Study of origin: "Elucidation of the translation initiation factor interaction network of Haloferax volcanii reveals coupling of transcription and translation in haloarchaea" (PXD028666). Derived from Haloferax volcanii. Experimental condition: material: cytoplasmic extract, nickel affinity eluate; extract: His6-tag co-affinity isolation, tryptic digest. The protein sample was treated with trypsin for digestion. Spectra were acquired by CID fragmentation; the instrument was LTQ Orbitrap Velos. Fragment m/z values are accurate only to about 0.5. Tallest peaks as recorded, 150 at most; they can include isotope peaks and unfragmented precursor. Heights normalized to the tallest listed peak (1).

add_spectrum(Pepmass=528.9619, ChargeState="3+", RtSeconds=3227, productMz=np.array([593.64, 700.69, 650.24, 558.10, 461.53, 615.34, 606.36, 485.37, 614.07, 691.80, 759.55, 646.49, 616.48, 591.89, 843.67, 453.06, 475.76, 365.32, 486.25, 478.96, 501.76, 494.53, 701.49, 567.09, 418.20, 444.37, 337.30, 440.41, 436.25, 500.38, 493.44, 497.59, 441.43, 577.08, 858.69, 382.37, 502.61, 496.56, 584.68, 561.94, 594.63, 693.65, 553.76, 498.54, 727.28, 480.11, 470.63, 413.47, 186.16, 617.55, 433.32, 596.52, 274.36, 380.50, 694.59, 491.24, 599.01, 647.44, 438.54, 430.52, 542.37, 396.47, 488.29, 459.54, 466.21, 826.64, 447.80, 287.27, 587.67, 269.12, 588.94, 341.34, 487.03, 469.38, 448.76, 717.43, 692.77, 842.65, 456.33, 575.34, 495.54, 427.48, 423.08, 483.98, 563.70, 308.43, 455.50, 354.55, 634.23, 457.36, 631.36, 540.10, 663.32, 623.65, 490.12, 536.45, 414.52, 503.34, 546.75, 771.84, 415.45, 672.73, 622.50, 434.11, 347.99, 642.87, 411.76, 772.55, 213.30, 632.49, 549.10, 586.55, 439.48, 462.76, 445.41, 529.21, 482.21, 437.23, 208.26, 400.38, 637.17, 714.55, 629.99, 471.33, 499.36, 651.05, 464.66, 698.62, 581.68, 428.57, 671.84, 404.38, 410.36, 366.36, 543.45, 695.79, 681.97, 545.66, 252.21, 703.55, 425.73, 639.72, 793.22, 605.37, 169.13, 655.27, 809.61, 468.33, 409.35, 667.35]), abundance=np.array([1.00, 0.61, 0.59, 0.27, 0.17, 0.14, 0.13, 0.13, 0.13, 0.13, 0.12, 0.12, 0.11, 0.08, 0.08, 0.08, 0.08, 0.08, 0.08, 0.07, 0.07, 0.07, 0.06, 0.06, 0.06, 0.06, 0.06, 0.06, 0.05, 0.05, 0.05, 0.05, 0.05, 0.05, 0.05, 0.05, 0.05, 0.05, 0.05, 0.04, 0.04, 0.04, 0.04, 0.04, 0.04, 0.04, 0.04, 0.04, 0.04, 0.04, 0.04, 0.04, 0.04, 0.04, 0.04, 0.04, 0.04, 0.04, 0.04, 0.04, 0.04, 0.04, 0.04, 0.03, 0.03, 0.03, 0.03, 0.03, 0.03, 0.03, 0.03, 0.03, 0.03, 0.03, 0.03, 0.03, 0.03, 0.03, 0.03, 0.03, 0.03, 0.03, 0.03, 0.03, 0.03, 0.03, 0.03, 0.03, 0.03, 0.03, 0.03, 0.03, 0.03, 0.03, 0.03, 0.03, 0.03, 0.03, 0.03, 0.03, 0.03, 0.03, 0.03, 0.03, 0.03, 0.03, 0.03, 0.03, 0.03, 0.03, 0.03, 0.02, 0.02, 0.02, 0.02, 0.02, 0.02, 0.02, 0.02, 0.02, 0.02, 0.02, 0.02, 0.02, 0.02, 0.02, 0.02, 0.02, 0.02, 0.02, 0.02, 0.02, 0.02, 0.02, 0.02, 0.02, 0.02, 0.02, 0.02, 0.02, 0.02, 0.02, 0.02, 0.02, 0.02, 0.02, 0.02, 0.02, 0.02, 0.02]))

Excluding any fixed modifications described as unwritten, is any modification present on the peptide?
No, nothing to report.

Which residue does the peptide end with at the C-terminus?
R, arginine.

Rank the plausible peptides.
GQTIAAGKVLEVNER
Posterior probability: 99%
Also possible: -

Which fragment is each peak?
186.16 b2, 461.53 b10-H2O++ or y13-H2O+++, 471.33 b5, 542.37 b6, 558.10 y10++, 593.64 y11++, 646.49 y5, 647.44 y5 isotope, 650.24 y12++, 700.69 y13++, 759.55 y6

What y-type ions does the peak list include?
y5, y6, y10, y11, y12 and y13.

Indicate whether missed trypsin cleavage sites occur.
Yes, 1; the enzyme did not cut after K8.